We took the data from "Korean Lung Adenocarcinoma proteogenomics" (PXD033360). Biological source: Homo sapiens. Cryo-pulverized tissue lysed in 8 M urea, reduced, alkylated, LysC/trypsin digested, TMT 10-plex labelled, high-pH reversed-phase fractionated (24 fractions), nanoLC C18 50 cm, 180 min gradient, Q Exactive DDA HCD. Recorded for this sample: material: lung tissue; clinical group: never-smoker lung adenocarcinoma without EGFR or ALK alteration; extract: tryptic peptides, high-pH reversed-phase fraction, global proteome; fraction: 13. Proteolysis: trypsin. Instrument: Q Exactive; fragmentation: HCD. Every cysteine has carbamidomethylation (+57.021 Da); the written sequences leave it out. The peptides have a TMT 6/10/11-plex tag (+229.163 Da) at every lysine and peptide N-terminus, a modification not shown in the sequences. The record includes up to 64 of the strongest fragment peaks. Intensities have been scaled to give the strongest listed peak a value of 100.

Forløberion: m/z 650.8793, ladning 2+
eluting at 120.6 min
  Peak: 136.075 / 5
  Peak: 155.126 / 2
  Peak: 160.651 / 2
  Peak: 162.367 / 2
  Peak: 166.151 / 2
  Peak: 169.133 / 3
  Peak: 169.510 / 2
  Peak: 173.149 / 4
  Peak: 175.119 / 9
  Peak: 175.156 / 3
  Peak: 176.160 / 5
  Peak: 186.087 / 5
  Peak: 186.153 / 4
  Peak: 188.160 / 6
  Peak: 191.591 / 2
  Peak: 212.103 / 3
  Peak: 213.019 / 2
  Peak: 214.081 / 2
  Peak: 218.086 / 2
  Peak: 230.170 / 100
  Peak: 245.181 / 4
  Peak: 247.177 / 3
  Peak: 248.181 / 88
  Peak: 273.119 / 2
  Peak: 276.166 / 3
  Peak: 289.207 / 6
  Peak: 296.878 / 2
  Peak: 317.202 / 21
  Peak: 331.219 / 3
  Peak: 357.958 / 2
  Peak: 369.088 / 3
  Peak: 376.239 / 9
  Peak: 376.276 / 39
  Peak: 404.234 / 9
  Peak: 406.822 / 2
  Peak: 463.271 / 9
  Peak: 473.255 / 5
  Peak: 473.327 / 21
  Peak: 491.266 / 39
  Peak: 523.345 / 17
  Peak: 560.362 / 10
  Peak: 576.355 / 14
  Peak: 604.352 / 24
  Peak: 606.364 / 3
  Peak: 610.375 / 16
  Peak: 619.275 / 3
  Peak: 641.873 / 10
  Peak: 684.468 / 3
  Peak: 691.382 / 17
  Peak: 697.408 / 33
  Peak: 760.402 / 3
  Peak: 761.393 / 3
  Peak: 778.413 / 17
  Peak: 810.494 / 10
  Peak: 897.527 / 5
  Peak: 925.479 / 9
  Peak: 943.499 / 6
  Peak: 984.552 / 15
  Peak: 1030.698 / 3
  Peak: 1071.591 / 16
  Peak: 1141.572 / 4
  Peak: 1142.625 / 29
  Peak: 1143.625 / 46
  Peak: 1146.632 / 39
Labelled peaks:
376.276  y1
523.345  y2
610.375  y3
697.408  y4
810.494  y5
897.527  y6
984.552  y7
317.202  b1
404.234  b2
491.266  b3
604.352  b4
691.382  b5
778.413  b6
925.479  b7
473.255  b3-18
760.402  b6-18
289.207  a1
376.239  a2
463.271  a3
576.355  a4
641.873  precursor-18^2
230.170  cleaved tag
Peptide call: SSSISSFK
ID confidence: almost certain
Molecular formula: C52[13C]8H99N11[15N]2O18 | Theoretical neutral mass: 1299.7440 Da | Precursor mass error: +0.0 ppm | Cleavages seen: 7 of 7 | Protein: Plastin-2 (LCP1, P13796) | Protein positions: 535-542 | Observed mass: 1299.744 Da